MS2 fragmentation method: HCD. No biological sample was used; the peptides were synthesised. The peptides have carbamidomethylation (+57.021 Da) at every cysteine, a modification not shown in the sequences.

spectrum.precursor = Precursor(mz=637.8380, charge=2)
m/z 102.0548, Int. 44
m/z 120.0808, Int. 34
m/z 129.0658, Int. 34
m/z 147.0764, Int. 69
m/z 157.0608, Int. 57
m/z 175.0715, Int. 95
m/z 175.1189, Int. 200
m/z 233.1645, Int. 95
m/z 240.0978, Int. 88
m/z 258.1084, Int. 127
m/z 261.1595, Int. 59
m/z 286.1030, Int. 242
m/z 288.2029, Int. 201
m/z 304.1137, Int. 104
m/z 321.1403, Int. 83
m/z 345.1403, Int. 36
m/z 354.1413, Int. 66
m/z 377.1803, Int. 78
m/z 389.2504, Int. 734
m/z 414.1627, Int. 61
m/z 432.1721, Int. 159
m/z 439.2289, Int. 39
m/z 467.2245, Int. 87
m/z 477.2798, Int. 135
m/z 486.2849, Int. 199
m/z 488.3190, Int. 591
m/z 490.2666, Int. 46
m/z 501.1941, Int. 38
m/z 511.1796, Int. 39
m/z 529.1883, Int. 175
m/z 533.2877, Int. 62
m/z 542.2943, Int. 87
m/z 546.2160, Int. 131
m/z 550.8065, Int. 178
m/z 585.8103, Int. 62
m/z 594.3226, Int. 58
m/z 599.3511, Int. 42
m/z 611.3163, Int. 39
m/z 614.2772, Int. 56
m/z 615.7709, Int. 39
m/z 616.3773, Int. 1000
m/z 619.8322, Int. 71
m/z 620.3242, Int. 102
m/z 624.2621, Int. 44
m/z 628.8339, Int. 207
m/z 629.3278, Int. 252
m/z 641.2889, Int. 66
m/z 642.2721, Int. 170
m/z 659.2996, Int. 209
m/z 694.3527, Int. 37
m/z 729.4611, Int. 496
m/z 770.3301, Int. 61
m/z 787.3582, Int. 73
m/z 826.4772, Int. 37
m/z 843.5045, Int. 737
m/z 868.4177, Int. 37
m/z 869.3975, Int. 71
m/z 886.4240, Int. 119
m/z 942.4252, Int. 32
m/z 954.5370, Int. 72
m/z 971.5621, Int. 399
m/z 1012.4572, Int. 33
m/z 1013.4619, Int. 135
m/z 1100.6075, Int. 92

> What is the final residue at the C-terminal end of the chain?
Arginine (R)

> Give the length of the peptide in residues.
11 residues long.

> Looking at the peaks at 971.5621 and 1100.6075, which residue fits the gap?
The observed gap, 129.0454, agrees with the residue mass of glutamate (E), 129.0426.

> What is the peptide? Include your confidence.
SSEQNLQVTLR - high, 99%

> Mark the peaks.
175.1189 y1, 288.2029 y2, 389.2504 y3, 488.3190 y4, 616.3773 y5, 729.4611 y6, 843.5045 y7, 971.5621 y8, 486.2849 y8++, 1100.6075 y9, 550.8065 y9++, 594.3226 y10++, 175.0715 b2, 304.1137 b3, 432.1721 b4, 546.2160 b5, 659.2996 b6, 787.3582 b7, 886.4240 b8, 599.3511 y5-NH3, 826.4772 y7-NH3, 954.5370 y8-NH3, 477.2798 y8-H2O++, 542.2943 y9-NH3++, 585.8103 y10-NH3++, 157.0608 b2-H2O, 286.1030 b3-H2O, 414.1627 b4-H2O, 529.1883 b5-NH3, 641.2889 b6-H2O, 642.2721 b6-NH3, 770.3301 b7-NH3, 868.4177 b8-H2O, 869.3975 b8-NH3, 147.0764 a2, 628.8339 parent-H2O++, 629.3278 parent-NH3++, 240.0978 internal EQ-H2O, 258.1084 internal EQ, 345.1403 internal SEQ, 102.0548 imm. E